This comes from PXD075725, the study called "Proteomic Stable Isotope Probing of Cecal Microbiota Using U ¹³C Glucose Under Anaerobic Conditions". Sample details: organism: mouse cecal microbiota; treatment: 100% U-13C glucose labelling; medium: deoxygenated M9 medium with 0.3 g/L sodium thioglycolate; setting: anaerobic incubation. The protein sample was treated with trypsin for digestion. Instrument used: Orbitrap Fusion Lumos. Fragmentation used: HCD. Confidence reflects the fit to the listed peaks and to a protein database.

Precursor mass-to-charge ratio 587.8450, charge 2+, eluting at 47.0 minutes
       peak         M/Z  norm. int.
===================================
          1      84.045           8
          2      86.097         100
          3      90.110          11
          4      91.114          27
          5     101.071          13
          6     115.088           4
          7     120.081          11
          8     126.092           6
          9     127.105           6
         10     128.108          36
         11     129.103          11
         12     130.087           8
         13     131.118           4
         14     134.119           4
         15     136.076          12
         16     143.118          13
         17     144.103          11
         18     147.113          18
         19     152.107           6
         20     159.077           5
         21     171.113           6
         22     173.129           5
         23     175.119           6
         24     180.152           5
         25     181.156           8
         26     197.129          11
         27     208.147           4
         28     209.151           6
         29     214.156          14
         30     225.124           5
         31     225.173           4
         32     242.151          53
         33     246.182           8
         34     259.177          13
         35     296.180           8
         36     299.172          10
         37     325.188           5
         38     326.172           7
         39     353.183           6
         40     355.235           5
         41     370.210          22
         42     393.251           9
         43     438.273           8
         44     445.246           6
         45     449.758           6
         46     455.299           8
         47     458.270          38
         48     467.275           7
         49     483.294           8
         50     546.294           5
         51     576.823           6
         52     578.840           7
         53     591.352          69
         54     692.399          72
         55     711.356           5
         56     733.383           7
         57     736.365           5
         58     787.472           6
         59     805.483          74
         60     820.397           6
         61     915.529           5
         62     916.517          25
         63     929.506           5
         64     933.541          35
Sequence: AGIQLTPTFVK [99%]
Modifications: none; Chemical formula: C55H91N13O15; Precursor mass error: -0.3 ppm
Interpreted peaks: [(84.045, "imm Q-17"), (86.097, "imm L/I"), (101.071, "a2"), (120.081, "imm F"), (129.103, "y1-18"), (130.087, "y1-17"), (143.118, "int(GI-28)"), (147.113, "y1"), (171.113, "int(GI)"), (214.156, "a3"), (242.151, "b3"), (246.182, "y2"), (296.180, "y5^2"), (299.172, "int(GIQ)"), (353.183, "b4-17"), (355.235, "int(IQL)"), (370.210, "b4"), (393.251, "y3"), (445.246, "int(PTFV)"), (455.299, "a5"), (458.270, "y8-18^2"), (467.275, "y8^2"), (483.294, "b5"), (578.840, "parent-18^2"), (591.352, "y5"), (692.399, "y6"), (787.472, "y7-18"), (805.483, "y7"), (915.529, "y8-18"), (916.517, "y8-17"), (929.506, "b9"), (933.541, "y8")]